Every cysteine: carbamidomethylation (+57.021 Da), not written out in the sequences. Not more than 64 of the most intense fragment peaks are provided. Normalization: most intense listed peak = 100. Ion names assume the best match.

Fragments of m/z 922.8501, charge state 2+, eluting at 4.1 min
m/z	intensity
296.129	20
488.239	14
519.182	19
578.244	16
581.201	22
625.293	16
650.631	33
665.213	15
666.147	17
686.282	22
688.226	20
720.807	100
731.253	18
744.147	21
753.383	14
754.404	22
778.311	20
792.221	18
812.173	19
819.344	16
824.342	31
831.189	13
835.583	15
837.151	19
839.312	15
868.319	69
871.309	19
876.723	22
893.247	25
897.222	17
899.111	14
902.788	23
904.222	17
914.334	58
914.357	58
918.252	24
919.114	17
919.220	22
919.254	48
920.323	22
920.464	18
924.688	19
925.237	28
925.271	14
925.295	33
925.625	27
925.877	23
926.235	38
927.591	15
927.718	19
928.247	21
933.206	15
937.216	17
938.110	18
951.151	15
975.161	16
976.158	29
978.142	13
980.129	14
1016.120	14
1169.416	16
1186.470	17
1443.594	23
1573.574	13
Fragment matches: y4+ = 488.239, y5+ +H = 625.293, y6+ +K = 753.383, y12++ = 720.807, y13++ +D = 778.311, prec-NH3++ = 914.357
Proposed sequence: CEDPCEGEN[+0.9840]KHSEPR
Match confidence: likely, 75%
Measured neutral mass: 1843.686 Da

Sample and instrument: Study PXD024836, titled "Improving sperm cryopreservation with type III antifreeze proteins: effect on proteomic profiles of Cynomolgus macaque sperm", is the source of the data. Recorded for this sample: organism: Macaca fascicularis; material: sperm. Proteolysis: trypsin. The data come from timsTOF Pro.